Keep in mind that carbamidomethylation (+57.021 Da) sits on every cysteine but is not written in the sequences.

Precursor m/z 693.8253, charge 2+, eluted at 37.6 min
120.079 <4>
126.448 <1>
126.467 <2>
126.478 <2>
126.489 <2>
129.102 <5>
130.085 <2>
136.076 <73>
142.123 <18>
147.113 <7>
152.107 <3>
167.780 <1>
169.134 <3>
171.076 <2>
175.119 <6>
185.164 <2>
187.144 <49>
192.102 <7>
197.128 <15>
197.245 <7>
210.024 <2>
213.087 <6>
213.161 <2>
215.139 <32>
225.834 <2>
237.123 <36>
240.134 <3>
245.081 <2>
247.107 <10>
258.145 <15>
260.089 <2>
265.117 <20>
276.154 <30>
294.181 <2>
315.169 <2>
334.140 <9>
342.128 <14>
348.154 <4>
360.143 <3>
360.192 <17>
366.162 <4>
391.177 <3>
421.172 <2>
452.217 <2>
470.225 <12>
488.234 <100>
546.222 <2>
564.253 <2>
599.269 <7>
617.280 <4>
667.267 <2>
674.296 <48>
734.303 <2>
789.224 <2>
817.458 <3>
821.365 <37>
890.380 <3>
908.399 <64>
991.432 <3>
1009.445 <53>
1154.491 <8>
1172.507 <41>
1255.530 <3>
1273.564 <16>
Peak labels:
120.08: immonium F
129.10: y1-H2O
130.09: y1-NH3
136.08: immonium Y
147.11: y1
187.14: a2
197.13: b2-H2O
213.09: int. PD
215.14: b2
237.12: int. TY-CO
247.11: int. TY-H2O
258.15: y2-H2O
265.12: int. TY
276.15: y2
334.14: int. FGE
342.13: int. EPD
348.15: int. TYT-H2O
360.19: b3-H2O
366.16: int. TYT
391.18: y3
421.17: int. SFGE
470.23: y4-H2O
488.23: y4
599.27: y5-H2O
617.28: y5
674.30: y6
821.37: y7
890.38: y8-H2O
908.40: y8
991.43: y9-H2O
1009.45: y9
1154.49: y10-H2O
1172.51: y10
1273.56: y11
Shortlist:
#1 ITYTSFGEPDEK | 0.99
Modifications: none; Mass error: +0.7 ppm; Matched intensity: 89%; Cleavages seen: 11 of 11; Protein: Endonuclease/exonuclease/phosphatase domain-containing protein (SMACR_02546, A0A8S8ZST3); Taxon: Sordaria macrospora

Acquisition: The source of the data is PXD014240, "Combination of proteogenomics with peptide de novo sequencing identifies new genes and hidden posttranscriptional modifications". Source organism: Sordaria macrospora. Digestion: trypsin.